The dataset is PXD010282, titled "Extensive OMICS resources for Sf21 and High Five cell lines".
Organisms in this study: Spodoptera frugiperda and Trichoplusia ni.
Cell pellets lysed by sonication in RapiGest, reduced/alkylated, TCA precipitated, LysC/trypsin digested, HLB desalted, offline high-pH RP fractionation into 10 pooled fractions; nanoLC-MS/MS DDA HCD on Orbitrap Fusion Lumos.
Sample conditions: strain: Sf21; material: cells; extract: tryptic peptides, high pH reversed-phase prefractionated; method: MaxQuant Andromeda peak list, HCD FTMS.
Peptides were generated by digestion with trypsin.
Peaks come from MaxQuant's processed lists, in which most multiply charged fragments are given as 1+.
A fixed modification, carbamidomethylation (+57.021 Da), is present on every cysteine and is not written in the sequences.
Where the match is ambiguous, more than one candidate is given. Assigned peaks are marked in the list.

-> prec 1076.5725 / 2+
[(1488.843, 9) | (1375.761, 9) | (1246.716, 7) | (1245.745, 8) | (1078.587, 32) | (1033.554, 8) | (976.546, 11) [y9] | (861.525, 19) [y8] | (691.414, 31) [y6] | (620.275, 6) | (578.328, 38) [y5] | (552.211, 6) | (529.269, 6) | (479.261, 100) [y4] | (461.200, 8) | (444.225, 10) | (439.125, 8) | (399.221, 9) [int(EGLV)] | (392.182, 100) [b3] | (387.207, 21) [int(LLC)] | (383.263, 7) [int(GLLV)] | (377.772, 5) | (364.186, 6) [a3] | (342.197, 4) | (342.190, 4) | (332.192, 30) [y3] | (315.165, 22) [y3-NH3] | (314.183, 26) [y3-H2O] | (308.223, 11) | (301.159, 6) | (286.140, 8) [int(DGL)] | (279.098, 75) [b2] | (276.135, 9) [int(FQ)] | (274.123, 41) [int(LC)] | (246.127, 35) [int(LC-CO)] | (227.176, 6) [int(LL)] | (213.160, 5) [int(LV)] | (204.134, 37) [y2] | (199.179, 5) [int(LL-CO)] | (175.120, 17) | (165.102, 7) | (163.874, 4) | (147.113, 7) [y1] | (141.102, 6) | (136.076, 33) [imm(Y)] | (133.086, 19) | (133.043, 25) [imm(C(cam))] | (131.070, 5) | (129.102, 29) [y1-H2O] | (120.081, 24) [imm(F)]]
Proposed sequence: YDLLCLEGLVDGLLVFQGK
Confidence: about even
Other candidates: YDLLCLEGLVDGILVFQGK (about even)